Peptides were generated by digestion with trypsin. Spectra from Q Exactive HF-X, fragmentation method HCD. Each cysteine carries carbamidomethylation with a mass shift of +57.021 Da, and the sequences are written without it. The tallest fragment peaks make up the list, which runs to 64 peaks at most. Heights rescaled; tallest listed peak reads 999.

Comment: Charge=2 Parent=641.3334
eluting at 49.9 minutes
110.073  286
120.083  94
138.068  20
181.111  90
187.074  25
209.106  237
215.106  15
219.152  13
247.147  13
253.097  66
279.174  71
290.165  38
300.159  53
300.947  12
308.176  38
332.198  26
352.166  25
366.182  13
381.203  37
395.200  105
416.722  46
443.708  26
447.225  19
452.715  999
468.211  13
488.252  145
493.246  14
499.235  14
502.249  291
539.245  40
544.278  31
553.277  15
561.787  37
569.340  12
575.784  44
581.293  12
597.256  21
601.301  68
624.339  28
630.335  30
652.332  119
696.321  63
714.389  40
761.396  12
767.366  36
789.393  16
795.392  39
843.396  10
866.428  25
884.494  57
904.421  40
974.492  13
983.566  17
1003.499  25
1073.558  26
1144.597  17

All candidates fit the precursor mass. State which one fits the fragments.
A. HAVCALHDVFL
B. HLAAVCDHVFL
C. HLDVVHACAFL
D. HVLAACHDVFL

Answer A: HAVCALHDVFL. b and y ions that find a matching peak: 16 for A, 8 for B, 5 for C and 10 for D.

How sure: near certain
What each peak is:
  110.07 imm(H)
  120.08 imm(F)
  181.11 a2
  209.11 b2
  215.11 internal-DV
  219.15 internal-VF-28
  247.15 internal-VF
  253.10 internal-HD
  279.17 y2
  290.17 b3-18
  308.18 b3
  352.17 internal-HDV
  366.18 internal-LHD
  395.20 b7^2
  443.71 b8-18^2
  452.72 b8^2
  468.21 b4
  493.25 b9-18^2
  499.24 internal-HDVF
  502.25 b9^2
  539.25 b5
  575.78 b10^2
  624.34 a6
  630.34 y5
  652.33 b6
  761.40 a7
  789.39 b7
  904.42 b8
  974.49 y8
  1003.50 b9
  1073.56 y9
  1144.60 y10